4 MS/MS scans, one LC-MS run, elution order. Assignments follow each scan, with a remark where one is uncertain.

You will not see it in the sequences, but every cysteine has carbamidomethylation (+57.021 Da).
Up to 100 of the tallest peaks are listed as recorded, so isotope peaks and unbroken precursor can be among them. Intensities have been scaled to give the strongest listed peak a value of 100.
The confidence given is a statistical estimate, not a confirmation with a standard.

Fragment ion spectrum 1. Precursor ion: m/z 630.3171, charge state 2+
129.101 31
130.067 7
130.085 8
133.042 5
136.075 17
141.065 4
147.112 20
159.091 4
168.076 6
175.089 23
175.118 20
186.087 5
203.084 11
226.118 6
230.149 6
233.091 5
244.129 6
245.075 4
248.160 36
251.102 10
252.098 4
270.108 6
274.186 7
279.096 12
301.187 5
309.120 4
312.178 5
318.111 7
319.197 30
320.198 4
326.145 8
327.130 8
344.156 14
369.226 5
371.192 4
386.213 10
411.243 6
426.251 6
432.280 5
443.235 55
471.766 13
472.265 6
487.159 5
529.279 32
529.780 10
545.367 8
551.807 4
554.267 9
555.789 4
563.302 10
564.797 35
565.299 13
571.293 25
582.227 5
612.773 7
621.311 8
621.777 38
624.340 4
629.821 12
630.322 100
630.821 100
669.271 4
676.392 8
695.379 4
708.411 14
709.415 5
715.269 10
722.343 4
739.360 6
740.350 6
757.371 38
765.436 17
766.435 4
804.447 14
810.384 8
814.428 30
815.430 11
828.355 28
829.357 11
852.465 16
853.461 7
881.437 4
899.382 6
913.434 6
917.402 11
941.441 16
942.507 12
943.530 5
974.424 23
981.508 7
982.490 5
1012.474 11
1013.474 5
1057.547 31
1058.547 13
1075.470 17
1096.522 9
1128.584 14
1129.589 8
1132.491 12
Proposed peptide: MADKD[Dehydrated]GDLIATK, 45%; else MADKDGD[Dehydrated]LIATK, 40%
Same sequence; the site is what is uncertain.
Source protein: Calumenin (CALU, O43852)
Matched peaks for the first candidate: y2 at 248.160; y11(2+) at 564.797; y10(2+) at 529.279; y1-H2O at 129.101; y10 at 1057.547; y8 at 814.428; y3 at 319.197; b8 at 828.355; a2 at 175.089; y1 at 147.112; b9 at 941.441; y11 at 1128.584; y11(2+) 13C at 565.299; y9(2+) at 471.766; y10 13C at 1058.547; b8 13C at 829.357; y8 13C at 815.430; b2 at 203.084; b10 at 1012.474; b7 at 715.269; y10(2+) 13C at 529.780; y5 at 545.367; y1-NH3 at 130.085; parent-H2O(2+) at 621.311; y11 13C at 1129.589; b3 at 318.111; y2-H2O at 230.149; y9(2+) 13C at 472.265; b10 13C at 1013.474; b6-H2O at 582.227; y4 at 432.280; y3-H2O at 301.187; y3 13C at 320.198; y11-H2O(2+) at 555.789

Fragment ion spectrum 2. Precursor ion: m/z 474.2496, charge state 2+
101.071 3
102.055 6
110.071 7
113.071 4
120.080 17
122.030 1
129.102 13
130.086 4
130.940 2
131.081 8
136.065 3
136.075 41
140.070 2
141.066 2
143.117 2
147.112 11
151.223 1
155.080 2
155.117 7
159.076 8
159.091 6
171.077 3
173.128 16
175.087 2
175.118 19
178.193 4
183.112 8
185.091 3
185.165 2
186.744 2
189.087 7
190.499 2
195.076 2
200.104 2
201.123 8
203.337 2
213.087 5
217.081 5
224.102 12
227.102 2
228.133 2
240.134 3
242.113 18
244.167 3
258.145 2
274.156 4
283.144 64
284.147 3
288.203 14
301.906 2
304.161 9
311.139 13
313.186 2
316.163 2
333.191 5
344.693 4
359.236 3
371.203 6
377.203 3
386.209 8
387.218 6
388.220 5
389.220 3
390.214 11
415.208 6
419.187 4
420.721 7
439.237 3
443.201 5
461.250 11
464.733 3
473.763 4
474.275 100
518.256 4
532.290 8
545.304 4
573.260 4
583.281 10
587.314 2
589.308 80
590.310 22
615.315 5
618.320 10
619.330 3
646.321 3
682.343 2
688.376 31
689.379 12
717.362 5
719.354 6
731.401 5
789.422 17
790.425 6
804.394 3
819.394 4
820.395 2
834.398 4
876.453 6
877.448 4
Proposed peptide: ASTVGAAGWK, 99%
PTMs: none
Share of listed intensity explained: 36%
Backbone bonds with an ion: 9 of 9
Source protein: Deoxyuridine 5'-triphosphate nucleotidohydrolase, mitochondrial (DUT, P33316)
Cleavage: one end was not made by the enzyme
Matched peaks: y6 at 589.308; y7 at 688.376; y6 13C at 590.310; b3-H2O at 242.113; y8 at 789.422; y1-H2O at 129.102; y7 13C at 689.379; y3 at 390.214; y1 at 147.112; y4 at 461.250; b2 at 159.076; y5 at 532.290; a2 at 131.081; y8-H2O(2+) at 386.209; y9 at 876.453; Imm-W at 159.091; y8 13C at 790.425; b8 at 615.315; y2 at 333.191; y1-NH3 at 130.086; y7(2+) at 344.693; int. TVG-H2O at 240.134; a8 at 587.314; int. VGA at 228.133; y2-NH3 at 316.163; int. GAA at 200.104; int. TVG at 258.145; b2-H2O at 141.066

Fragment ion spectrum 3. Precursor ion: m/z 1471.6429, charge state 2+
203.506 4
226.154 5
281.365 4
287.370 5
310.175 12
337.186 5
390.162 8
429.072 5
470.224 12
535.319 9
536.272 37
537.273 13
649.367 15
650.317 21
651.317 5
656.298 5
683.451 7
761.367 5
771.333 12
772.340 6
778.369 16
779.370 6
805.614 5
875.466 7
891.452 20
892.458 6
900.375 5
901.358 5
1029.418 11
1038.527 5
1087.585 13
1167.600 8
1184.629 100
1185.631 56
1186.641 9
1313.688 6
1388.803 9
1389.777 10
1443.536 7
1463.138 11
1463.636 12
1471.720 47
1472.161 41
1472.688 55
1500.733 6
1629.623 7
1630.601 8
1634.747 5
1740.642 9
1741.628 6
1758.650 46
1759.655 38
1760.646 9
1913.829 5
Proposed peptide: KPEDWDEEMD[Dehydrated]GEWEPPVIQNPEYK, 70%; else KPEDWDEEMDGE[Dehydrated]WEPPVIQNPEYK, 10%
Same sequence; the site is what is uncertain.
Source protein: Calreticulin (CALR, P27797)
Matched peaks for the first candidate: y10 at 1184.629; y10 13C at 1185.631; b14 at 1758.650; b14 13C at 1759.655; y4 at 536.272; y5 at 650.317; y7 at 891.452; y6 at 778.369; int. PPVIQN at 649.367; y9 at 1087.585; y4 13C at 537.273; parent-NH3(2+) 13C at 1463.636; b6 at 771.333; b4 at 470.224; y2 at 310.175; b8 at 1029.418; parent-NH3(2+) at 1463.138; y10 13C2 at 1186.641; b14-H2O at 1740.642; b14 13C2 at 1760.646; y10-NH3 at 1167.600; b12 at 1443.536; b13 at 1629.623; b6 13C at 772.340; y6 13C at 779.370; y7 13C at 892.458; y11 at 1313.688; b5 at 656.298; y5 13C at 651.317; b2 at 226.154; b3-H2O at 337.186; b7 at 900.375

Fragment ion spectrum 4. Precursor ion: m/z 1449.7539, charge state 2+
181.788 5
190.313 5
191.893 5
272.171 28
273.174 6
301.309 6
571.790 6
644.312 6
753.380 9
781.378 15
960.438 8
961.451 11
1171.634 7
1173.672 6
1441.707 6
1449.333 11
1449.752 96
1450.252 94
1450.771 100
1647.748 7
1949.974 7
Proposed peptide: IEVSQSHPAMTAFCSLLLQAQSLLPR picked at isotope +1, 60%
Matched peaks: y2 at 272.171; b7 at 781.378; b6 at 644.312; y2 13C at 273.174

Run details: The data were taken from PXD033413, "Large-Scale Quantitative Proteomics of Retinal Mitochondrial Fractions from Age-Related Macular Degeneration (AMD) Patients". The material is from Homo sapiens. The sample: material: retinal pigment epithelium, organelle-enriched fraction; clinical group: no AMD (Minnesota Grading System stage 1). For digestion, trypsin was used. Data acquired on Orbitrap Fusion Lumos.